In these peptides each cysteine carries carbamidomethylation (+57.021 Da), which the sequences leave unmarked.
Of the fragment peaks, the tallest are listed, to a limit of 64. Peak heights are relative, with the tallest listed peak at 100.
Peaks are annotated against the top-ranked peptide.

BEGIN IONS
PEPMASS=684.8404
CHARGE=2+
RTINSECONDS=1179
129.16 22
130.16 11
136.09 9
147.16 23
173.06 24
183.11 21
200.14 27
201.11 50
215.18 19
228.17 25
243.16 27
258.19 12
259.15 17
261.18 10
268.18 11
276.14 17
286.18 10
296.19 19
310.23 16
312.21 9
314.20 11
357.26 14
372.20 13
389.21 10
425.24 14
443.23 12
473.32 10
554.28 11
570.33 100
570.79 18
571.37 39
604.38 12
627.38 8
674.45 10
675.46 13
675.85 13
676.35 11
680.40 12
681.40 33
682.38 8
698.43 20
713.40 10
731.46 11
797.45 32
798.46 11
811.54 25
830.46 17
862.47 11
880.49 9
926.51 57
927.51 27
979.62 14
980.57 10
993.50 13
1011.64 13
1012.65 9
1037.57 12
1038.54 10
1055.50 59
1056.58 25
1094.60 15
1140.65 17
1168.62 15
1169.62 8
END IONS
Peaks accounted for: 147.16 (y1+) | 310.23 (y2+) | 473.32 (y3+) | 570.33 (y4+) | 698.43 (y5+) | 797.45 (y6+) | 926.51 (y7+) | 1055.50 (y8+) | 1168.62 (y9+) | 201.11 (b2+) | 314.20 (b3+) | 443.23 (b4+) | 129.16 (y1-H2O+) | 681.40 (y5-NH3+) | 1037.57 (y8-H2O+) | 183.11 (b2-H2O+) | 296.19 (b3-H2O+) | 425.24 (b4-H2O+) | 554.28 (b5-H2O+) | 173.06 (a2+) | 286.18 (a3+) | 675.85 (prec-H2O++) | 136.09 (imm(Y)) | 682.38 (y5-NH3+ isotope) | 798.46 (y6+ isotope) | 927.51 (y7+ isotope) | 1056.58 (y8+ isotope) | 1169.62 (y9+ isotope)
Peptide call: EALEEVQPYYK (99%)
Monoisotopic mass: 1367.6609 Da; Error: +3.9 ppm; Matched intensity: 56%; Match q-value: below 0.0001; Taxon: Nitrosopumilus maritimus

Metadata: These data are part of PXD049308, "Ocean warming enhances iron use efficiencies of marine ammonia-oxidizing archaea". Derived from Nitrosopumilus maritimus SCM1. Sample details: strain: SCM1; material: whole cells; medium: trace metal clean medium with 1 mM ammonia. Enzymatic digestion was performed using trypsin. The data come from Orbitrap Fusion. Fragment m/z values are accurate only to about 0.5.